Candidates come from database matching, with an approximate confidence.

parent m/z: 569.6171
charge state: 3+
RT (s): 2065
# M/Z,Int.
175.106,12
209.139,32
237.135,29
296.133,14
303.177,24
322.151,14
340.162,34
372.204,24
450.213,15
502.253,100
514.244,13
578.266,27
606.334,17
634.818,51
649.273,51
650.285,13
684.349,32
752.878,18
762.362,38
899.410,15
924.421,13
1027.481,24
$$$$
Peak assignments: y2 at 303.177, y5 at 649.273, y6 at 762.362, y7 at 899.410, y7++ at 450.213, y9 at 1027.481, y9++ at 514.244, y10++ at 578.266, y11++ at 634.818, y12++ at 684.349, y13++ at 752.878, y13+++ at 502.253, b3 at 340.162, b3-H2O at 322.151, a2 at 175.106, int. HV-CO at 209.139, int. HV at 237.135
Possible peptides:
#1 TTHVIQGAHINCEQR (prob. 99%)
Modifications: none
Monoisotopic mass: 1705.8318 Da
Bonds covered: 9 of 14
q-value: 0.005
Taxon: Ramazzottius varieornatus
Precursor neutral mass: 1705.829 Da
Residues the ladder does not order: G7-A8, N11-E13, Q14-R15

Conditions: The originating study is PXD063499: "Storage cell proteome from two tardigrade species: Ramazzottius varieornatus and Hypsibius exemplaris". The study covers Ramazzottius varieornatus and Hypsibius exemplaris. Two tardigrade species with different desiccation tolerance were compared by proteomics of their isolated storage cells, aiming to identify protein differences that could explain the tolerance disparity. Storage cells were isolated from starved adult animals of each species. The sample: material: storage cells; treatment: starved 48 h. The enzyme used for digestion was trypsin. Which instrument and fragmentation? Orbitrap Exploris 480 and HCD.